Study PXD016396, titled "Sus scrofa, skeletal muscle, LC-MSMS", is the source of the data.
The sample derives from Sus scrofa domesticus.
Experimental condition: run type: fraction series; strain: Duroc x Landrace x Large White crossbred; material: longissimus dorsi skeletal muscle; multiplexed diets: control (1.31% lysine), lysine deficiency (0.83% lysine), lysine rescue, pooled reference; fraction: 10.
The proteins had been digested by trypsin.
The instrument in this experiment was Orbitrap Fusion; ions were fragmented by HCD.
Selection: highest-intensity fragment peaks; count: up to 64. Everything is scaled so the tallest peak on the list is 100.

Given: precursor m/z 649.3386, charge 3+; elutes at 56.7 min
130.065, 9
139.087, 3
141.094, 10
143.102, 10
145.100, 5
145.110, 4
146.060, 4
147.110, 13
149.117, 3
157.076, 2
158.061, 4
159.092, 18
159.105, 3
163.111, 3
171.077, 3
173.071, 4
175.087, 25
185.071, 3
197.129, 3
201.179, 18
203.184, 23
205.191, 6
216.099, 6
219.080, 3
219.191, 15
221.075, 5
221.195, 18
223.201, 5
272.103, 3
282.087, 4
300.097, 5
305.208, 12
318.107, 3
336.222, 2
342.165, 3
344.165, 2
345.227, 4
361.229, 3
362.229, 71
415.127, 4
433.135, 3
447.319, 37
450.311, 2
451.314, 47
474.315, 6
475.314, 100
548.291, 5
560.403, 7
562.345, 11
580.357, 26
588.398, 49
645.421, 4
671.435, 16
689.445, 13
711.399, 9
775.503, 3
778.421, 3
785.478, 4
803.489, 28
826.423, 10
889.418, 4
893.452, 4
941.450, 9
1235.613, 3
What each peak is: {"159.092": "imm W", "216.099": "int TN", "305.208": "intact tag", "318.107": "int W[Oxidation]D", "362.229": "b1+", "433.135": "int W[Oxidation]DD", "447.319": "a2+", "451.314": "y1+", "475.314": "b2+", "560.403": "a3+", "562.345": "y2-H2O+", "580.357": "y2+", "588.398": "b3+", "671.435": "b4-H2O+", "689.445": "b4+", "711.399": "y3+", "785.478": "b5-H2O+", "803.489": "b5+", "826.423": "y4+", "941.450": "y5+", "1235.613": "b8+"}
Top candidate: [iTRAQ8plex]-GIITNW[Oxidation]DDMEK[iTRAQ8plex]
Confidence: high
Modifications: an iTRAQ 8-plex tag on the N-terminus, oxidation on W6 and an iTRAQ 8-plex tag on K11
Elemental formula: C71[13C]14H136N20[15N]2O27S
Calculated monoisotopic mass: 1945.0076 Da
Error: -7.0 ppm
Matched intensity: 64%
Backbone bonds with an ion: 10 of 10
Observed mass: 1944.994 Da
Cleavage: one end was not made by the enzyme
Order taken from the database: none